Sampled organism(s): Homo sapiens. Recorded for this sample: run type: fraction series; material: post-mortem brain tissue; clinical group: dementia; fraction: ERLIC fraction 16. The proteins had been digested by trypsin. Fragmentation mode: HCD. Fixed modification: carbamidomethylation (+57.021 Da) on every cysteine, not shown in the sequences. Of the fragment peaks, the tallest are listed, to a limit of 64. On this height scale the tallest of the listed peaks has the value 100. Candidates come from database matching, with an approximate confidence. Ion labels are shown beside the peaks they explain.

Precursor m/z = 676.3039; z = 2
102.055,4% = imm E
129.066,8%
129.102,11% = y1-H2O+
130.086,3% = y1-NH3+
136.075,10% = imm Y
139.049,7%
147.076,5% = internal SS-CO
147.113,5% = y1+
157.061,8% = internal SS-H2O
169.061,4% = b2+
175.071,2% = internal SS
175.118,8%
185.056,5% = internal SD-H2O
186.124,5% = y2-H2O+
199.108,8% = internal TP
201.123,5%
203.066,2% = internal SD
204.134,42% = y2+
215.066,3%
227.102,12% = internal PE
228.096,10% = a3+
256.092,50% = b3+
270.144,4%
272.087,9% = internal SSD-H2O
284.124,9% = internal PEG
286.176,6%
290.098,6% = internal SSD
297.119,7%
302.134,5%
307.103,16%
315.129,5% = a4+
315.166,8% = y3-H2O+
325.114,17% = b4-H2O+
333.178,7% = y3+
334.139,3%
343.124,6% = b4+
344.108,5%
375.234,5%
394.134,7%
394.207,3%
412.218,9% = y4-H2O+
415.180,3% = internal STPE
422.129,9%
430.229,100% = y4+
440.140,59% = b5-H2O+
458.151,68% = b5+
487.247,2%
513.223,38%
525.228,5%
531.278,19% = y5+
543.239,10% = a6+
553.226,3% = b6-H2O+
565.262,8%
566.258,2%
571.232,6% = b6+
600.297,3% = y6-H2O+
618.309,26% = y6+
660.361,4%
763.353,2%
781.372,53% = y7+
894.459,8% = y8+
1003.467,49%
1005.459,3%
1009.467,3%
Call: [Gln->pyro-Glu]-QGSSDIYSTPEGK
Confidence: 99%
Calculated mass: 1350.5939 Da | Share of listed intensity explained: 74% | Cleavages seen: 11 of 12 | Protein match: SHC-transforming protein 3 (SHC3, Q92529) | Protein's organism: Homo sapiens | Order not shown by the fragments: Q1-G2